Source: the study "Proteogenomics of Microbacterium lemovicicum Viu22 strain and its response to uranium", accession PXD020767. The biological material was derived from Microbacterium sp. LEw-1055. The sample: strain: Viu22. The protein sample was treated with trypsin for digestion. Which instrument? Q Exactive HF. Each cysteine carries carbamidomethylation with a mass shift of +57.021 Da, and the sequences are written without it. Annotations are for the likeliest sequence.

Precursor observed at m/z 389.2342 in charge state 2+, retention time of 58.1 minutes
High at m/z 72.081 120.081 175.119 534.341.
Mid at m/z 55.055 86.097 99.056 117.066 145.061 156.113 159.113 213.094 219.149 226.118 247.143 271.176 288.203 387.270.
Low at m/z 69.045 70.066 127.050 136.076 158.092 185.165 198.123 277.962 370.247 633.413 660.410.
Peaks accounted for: {"72.08": "V immonium", "86.10": "L/I immonium", "117.07": "a2", "120.08": "F immonium", "127.05": "b2-H2O", "145.06": "b2", "158.09": "y1-NH3", "175.12": "y1", "219.15": "int VF-CO", "226.12": "b3-H2O", "247.14": "int VF", "271.18": "y2-NH3", "288.20": "y2", "370.25": "y3-NH3", "387.27": "y3", "534.34": "y4", "633.41": "y5"}
Top candidate: GSVFVIR, probability 99%
Theoretical neutral mass: 776.4545 Da | Error: -0.8 ppm | Neutral mass: 776.454 Da | Order taken from the database: G1-S2